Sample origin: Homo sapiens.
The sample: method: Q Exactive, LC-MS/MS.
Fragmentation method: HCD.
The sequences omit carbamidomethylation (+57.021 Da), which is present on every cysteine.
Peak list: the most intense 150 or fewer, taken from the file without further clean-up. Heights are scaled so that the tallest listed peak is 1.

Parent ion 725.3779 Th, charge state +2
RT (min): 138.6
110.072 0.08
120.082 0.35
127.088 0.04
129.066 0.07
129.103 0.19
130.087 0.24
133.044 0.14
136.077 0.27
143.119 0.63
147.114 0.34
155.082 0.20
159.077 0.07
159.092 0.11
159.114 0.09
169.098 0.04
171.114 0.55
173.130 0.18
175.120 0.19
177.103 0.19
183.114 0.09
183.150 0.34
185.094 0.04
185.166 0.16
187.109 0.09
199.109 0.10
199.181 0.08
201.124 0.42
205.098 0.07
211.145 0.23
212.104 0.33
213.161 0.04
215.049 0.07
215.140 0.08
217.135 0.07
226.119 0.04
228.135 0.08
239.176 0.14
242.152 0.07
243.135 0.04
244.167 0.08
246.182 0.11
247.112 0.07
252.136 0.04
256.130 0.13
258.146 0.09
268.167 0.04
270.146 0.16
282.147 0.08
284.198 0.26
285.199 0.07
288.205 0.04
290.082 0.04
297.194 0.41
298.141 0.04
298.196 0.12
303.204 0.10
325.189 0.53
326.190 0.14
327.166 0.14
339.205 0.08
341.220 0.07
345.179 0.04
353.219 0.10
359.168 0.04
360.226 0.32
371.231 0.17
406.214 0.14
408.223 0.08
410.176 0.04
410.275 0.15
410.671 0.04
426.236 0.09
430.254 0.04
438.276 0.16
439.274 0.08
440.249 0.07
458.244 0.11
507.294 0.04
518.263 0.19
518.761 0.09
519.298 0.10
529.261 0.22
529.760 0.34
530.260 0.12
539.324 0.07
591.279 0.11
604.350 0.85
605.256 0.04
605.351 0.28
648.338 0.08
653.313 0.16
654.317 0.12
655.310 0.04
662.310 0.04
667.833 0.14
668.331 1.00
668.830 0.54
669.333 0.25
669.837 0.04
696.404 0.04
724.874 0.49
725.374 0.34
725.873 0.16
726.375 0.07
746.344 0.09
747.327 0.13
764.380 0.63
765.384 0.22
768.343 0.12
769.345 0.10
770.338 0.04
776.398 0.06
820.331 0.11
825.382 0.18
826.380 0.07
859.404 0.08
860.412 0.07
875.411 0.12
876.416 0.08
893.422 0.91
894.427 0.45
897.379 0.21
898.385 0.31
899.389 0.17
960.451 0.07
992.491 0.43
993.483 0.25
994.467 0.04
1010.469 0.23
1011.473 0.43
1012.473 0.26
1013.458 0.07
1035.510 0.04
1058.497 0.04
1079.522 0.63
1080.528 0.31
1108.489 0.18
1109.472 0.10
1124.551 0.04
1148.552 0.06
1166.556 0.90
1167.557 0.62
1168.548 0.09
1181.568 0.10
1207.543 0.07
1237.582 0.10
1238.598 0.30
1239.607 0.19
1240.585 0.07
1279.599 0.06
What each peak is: y1 +K 147.114; y2 +V 246.182; y3 +G 303.204; y4 +G 360.226; y5 +F 507.294; y6 +P 604.350; y7 +C 764.380; y8 +E 893.422; y9 +V 992.491; y10 +S 1079.522; y11 +S 1166.556; b2 +GL 171.114; b3 +I 284.198; b4 +S 371.231; y1-H2O 129.103; y1-NH3 130.087; y8-H2O 875.411; y11-H2O 1148.552; b4-H2O 353.219; b5-H2O 440.249; b6-H2O 539.324; a2 143.119; precursor²⁺ 725.374; internal PFGGV 458.244; Imm-F 120.082; Imm-C(cam) 133.044; b3 M+1 285.199; y6 M+1 605.351; precursor²⁺ M+1 725.873; precursor²⁺ M+2 726.375; y7 M+1 765.384; y8-H2O M+1 876.416; y8 M+1 894.427; y10 M+1 1080.528; y11 M+1 1167.557
Candidate: GLISSVECPFGGVK (confidence 0.99)
Calculated mass: 1448.7334 Da
Matched intensity: 41%
Protein: Succinate-semialdehyde dehydrogenase, mitochondrial (ALDH5A1, P51649)
Protein's organism: Homo sapiens
Measured neutral mass: 1448.741 Da
Order not fixed by the main ion series: G1-L2